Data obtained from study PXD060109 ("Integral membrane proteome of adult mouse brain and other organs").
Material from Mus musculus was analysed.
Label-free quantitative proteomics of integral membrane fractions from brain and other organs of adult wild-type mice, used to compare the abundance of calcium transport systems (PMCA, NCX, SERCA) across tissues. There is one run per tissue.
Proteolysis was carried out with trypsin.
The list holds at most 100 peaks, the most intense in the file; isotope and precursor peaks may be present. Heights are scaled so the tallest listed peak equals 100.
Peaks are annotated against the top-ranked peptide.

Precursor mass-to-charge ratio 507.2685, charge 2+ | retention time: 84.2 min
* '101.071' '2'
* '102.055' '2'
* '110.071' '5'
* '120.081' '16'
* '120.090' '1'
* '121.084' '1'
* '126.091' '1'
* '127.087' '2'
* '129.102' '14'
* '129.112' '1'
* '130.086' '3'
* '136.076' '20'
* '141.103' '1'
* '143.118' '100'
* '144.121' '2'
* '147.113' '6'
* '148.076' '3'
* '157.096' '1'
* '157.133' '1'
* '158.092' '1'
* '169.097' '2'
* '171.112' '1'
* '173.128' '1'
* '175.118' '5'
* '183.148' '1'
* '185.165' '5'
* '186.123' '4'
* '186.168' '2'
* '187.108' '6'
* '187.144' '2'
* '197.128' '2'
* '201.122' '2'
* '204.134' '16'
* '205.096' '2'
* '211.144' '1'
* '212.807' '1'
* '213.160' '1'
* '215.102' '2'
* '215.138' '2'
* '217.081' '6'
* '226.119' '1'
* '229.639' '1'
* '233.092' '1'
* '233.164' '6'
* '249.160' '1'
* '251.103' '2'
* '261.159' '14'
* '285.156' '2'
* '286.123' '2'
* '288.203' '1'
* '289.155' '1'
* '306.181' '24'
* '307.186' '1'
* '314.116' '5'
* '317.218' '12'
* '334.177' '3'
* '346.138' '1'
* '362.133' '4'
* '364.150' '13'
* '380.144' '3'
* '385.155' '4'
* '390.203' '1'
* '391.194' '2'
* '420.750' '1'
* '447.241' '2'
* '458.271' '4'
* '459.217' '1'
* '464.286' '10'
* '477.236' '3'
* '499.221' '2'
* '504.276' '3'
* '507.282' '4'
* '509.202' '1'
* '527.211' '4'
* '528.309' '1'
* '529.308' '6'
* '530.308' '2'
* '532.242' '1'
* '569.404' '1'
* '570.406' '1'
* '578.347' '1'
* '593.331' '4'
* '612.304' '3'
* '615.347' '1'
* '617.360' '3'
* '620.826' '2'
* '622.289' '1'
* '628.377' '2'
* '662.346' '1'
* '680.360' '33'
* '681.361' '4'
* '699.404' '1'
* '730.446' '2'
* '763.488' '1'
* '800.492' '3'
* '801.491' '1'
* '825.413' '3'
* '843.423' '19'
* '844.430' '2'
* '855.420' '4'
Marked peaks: 147.11 y1 +K; 204.13 y2 +G; 317.22 y3 +L; 464.29 y4 +F; 593.33 y5 +E; 680.36 y6 +S; 843.42 y7 +Y; 171.11 b1 +[+57.0215]-L; 334.18 b2 +Y; 129.10 y1-H2O; 130.09 y1-NH3; 186.12 y2-H2O; 187.11 y2-NH3; 662.35 y6-H2O; 825.41 y7-H2O; 532.24 b4-H2O; 143.12 a1; 306.18 a2; 217.08 internal-SE; 233.09 internal-YS-H2O; 233.16 internal-FL-CO; 251.10 internal-YS; 261.16 internal-FL; 346.14 internal-SEF-H2O; 362.13 internal-YSE-H2O; 364.15 internal-SEF; 380.14 internal-YSE; 390.20 internal-EFL; 477.24 internal-SEFL; 527.21 internal-YSEF; 102.06 imm E; 120.08 imm F; 136.08 imm Y; 121.08 imm F iso1; 144.12 a1 iso1; 307.19 a2 iso1; 681.36 y6 iso1; 844.43 y7 iso1
Peptide call: [+57.0215]-LYSEFLGK, highly likely
Chemical formula: C48H72N10O14
Monoisotopic mass: 1012.5229 Da
Intensity explained: 74%
Bond coverage: 7 of 7
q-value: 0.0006